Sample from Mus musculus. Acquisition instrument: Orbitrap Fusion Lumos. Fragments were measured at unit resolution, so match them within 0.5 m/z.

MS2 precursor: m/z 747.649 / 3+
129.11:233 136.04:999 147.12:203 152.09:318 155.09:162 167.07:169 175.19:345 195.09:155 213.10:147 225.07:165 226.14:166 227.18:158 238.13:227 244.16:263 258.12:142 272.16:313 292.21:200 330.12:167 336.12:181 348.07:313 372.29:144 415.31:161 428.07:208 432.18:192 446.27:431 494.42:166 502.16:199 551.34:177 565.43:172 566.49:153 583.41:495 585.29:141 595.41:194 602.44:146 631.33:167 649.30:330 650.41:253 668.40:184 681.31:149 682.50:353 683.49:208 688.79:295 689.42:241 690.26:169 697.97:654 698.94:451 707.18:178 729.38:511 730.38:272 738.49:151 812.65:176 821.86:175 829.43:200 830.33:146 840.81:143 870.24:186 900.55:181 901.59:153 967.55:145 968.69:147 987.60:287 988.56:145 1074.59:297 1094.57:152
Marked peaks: {"175.19": "y1 +R", "272.16": "y2 +P", "446.27": "y4 +SS", "583.41": "y5 +H", "682.50": "y6 +V", "829.43": "y7 +F", "900.55": "y8 +A", "987.60": "y9 +S", "494.42": "y9++", "1074.59": "y10 +S", "155.09": "b2 +GP", "336.12": "b3 +T[+79.9663]", "707.18": "b13++", "565.43": "y5-H2O", "238.13": "b3-H3PO4", "502.16": "b5-H3PO4", "697.97": "b13-H2O++", "415.31": "y7++ or b4-H2O", "988.56": "y9 iso1"}
Plausible peptides:
- GPT[+79.9663]PS[+79.9663]PVNEQSSAFVHSSPR	95%
PTMs: phosphorylation on T3 and phosphorylation on S5; Elemental formula: C89H139N27O37P2; Monoisotopic mass: 2239.9300 Da; Bonds covered: 11 of 19